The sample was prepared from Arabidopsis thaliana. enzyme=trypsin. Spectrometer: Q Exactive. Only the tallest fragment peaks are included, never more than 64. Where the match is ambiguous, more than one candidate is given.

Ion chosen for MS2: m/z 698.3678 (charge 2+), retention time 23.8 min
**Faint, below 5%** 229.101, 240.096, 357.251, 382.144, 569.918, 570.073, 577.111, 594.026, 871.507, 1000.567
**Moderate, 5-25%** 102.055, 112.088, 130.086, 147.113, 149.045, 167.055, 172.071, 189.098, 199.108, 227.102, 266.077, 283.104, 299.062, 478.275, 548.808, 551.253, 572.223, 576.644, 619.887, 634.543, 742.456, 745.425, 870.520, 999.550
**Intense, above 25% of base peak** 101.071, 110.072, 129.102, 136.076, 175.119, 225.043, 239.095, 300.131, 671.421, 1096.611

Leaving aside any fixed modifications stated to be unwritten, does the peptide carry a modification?
No, none to report.

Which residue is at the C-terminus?
K = lysine.

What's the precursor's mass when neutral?
It is 1394.721 Da, since (m/z − 1.00728) × 2 gives that value.

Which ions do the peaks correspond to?
147.113 [y1 +K] | 671.421 [y6] | 742.456 [y7 +A] | 870.520 [y8 +Q] | 999.550 [y9 +E] | 1096.611 [y10 +P] | 548.808 [y10^2] | 172.071 [b2 +NG] | 300.131 [b3 +Q] | 129.102 [y1-18] | 130.086 [y1-17] | 283.104 [b3-17] | 101.071 [imm Q] | 102.055 [imm E] | 112.088 [imm R-17]

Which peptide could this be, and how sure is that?
NGQPEQAPLRGTK - almost certain

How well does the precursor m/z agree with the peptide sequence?
Theoretical m/z = 698.3706, thus error = -4.0 ppm.

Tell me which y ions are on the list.
y1, y6, y7, y8, y9 and y10.